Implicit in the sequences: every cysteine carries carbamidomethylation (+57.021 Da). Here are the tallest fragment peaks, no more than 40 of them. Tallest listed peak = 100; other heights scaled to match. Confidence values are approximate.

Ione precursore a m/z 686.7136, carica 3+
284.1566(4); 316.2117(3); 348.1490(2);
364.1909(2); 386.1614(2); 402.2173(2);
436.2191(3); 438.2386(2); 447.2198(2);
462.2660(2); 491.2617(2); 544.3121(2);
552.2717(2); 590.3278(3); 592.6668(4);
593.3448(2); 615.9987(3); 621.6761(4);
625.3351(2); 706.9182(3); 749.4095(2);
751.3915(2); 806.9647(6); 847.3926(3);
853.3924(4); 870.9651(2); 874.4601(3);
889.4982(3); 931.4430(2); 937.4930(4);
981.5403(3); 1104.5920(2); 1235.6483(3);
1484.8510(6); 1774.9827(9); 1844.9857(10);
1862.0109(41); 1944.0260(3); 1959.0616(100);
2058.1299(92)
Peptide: VPSYQALLRGVFHQTVSR
Certainty: 99%
Modified residues: none; Elemental formula: C93H148N28O25; Monoisotopic mass: 2057.1170 Da; Mass error: +0.9 ppm; Explained intensity: 77%; Protein: Collagen alpha-1(VI) chain (COL6A1, P12109); Protein's organism: Homo sapiens; Measured neutral mass: 2057.119 Da; Order not shown by the fragments: Q5-A6, L7-V11, T15-R18
Peak annotations:
1959.0616: y17
2058.1299: p
1862.0109: y16
1844.9857: y16-NH3
1774.9827: y15
284.1566: b3
590.3278: y5
874.4601: y7
706.9182: y12 2+
462.2660: y4
447.2198: b4
364.1909: y6 2+

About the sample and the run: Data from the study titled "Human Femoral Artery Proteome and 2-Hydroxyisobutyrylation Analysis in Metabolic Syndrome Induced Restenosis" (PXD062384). Sample source (organism): Homo sapiens. Tissue ground in liquid nitrogen, lysed in Triton X-100 buffer with protease inhibitors, acetone precipitated, trypsin digested, reduced and alkylated, desalted on Strata X SPE; Khib peptide enrichment for the modification analysis; timsTOF Pro LC-MS/MS. Digested with trypsin. For these measurements the instrument was timsTOF Pro. These are deconvoluted peaks, so an ion of higher charge, the precursor included, can appear at its 1+ m/z.